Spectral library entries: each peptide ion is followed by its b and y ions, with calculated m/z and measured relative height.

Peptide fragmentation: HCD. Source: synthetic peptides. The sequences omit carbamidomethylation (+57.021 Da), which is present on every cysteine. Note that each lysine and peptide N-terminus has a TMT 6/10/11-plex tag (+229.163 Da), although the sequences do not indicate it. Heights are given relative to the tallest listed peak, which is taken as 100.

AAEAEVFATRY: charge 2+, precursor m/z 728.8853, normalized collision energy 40
MZ=1156.563|INT=8 <y10>
MZ=1085.526|INT=5 <y9>
MZ=1018.541|INT=4 <b8>
MZ=947.504|INT=11 <b7>
MZ=885.446|INT=8 <y7>
MZ=800.435|INT=47 <b6>
MZ=756.404|INT=13 <y6>
MZ=701.367|INT=100 <b5>
MZ=657.336|INT=7 <y5>
MZ=638.348|INT=5 <b10++>
MZ=572.324|INT=44 <b4>
MZ=510.267|INT=6 <y4>
MZ=501.287|INT=2 <b3>
MZ=439.230|INT=7 <y3>
MZ=372.244|INT=45 <b2>
MZ=338.182|INT=11 <y2>
MZ=301.207|INT=65 <b1>
MZ=182.081|INT=5 <y1>

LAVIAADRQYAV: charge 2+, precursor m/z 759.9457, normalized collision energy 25
MZ=1176.637|INT=48 <y11>
MZ=1105.600|INT=21 <y10>
MZ=1006.532|INT=38 <y9>
MZ=893.448|INT=32 <y8>
MZ=883.545|INT=49 <b7>
MZ=701.406|INT=100 <b11++>
MZ=697.481|INT=22 <b5>
MZ=665.888|INT=43 <b10++>
MZ=636.346|INT=57 <y5>
MZ=626.444|INT=42 <b4>
MZ=584.356|INT=16 <b9++>
MZ=520.327|INT=23 <b8++>
MZ=513.360|INT=54 <b3>
MZ=414.291|INT=38 <b2>
MZ=343.254|INT=69 <b1>

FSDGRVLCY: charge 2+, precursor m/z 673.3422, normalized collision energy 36
MZ=1004.573|INT=1 <b7>
MZ=969.446|INT=21 <y8>
MZ=882.414|INT=6 <y7>
MZ=792.420|INT=2 <b5>
MZ=767.387|INT=100 <y6>
MZ=710.365|INT=2 <y5>
MZ=636.319|INT=10 <b4>
MZ=582.805|INT=12 <b8++>
MZ=579.298|INT=83 <b3>
MZ=502.790|INT=16 <b7++>
MZ=464.271|INT=11 <b2>
MZ=455.196|INT=3 <y3>
MZ=446.248|INT=8 <b6++>
MZ=396.714|INT=34 <b5++>
MZ=377.239|INT=16 <b1>
MZ=342.112|INT=31 <y2>
MZ=182.081|INT=5 <y1>